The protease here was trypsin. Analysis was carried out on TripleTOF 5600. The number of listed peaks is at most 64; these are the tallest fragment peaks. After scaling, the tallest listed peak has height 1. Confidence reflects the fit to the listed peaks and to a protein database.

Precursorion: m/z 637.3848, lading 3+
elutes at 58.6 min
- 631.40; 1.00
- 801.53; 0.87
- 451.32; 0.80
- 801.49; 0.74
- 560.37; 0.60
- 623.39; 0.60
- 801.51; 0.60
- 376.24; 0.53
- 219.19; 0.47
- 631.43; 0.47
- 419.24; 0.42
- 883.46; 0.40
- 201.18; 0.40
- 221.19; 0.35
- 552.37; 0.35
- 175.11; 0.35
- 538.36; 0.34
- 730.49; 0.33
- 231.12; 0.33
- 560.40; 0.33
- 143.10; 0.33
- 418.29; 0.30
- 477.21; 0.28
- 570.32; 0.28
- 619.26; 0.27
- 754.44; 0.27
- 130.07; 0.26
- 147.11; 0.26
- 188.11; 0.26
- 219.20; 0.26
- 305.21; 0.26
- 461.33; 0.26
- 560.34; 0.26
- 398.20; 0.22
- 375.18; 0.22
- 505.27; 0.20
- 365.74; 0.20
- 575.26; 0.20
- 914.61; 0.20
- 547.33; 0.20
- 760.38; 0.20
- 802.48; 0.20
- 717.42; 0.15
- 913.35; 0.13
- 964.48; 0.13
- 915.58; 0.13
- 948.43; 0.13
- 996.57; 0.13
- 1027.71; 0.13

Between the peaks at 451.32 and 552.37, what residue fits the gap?
The residue matching the gap of 101.05 is threonine (T), residue mass 101.05.

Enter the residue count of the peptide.
13 residues long.

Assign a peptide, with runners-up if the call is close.
(+304.21)-ALAAVALLEMATK(+304.21) (firm)

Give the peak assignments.
* 305.21 = whole tag
* 451.32 = y1
* 461.33 = a2
* 552.37 = y2
* 560.37 = b3
* 623.39 = y3
* 631.40 = b4
* 754.44 = y4
* 801.51 = b6
* 914.61 = b7
* 996.57 = y6

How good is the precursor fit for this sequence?
The calculated m/z is 637.3917, so the error is -10.8 ppm.

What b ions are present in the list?
b3, b4, b6 and b7.

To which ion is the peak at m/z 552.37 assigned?
m/z 552.37 is labelled y2, which refers to the last 2 residues (TK), charge 1+.